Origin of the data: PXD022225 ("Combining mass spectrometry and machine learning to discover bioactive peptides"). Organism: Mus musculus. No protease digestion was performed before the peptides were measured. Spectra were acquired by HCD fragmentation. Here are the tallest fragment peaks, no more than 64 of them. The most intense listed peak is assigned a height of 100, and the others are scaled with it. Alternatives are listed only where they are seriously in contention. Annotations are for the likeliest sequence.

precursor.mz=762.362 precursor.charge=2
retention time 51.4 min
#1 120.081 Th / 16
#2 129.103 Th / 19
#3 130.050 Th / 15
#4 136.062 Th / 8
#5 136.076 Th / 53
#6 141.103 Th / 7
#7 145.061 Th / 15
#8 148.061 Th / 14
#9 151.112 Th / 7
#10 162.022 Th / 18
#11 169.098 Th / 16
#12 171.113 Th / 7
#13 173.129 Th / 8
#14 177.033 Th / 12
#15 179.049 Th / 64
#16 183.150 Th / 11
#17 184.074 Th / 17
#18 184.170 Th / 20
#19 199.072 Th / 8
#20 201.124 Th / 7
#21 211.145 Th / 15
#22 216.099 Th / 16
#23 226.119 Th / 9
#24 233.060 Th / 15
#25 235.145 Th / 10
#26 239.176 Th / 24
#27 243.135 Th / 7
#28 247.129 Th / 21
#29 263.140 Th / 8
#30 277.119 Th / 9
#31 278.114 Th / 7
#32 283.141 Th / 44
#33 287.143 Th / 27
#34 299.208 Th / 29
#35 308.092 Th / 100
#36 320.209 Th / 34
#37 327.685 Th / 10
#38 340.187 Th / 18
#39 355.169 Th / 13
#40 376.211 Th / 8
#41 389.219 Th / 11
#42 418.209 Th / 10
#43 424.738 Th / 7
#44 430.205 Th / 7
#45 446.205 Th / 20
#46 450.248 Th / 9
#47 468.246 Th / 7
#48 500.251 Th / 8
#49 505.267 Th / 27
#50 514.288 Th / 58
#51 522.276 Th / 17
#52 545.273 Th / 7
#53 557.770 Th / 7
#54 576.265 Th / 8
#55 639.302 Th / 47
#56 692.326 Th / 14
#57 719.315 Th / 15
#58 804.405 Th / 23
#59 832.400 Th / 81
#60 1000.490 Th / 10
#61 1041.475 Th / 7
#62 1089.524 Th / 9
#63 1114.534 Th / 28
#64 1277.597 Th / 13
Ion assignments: y1-H2O at 130.050, imm Y at 136.076, y1 at 148.061, y2 at 247.129, internal PAN at 283.141, b4 at 430.205, internal PANY at 446.205, internal PANYV at 545.273, b11(2+) at 557.770, b12(2+) at 639.302, y6 at 692.326, b7 at 719.315, a8 at 804.405, b8 at 832.400, b10 at 1000.490, b11 at 1114.534, b12 at 1277.597
Assignment: RTGDTGMLPANYVE 0.99
Calculated monoisotopic mass: 1522.7086 Da; Intensity explained: 34%; Bond coverage: 7 of 13; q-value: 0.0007; Taxon: Mus musculus; Residues whose order the peaks leave open: R1-D4, T5-M7, P9-A10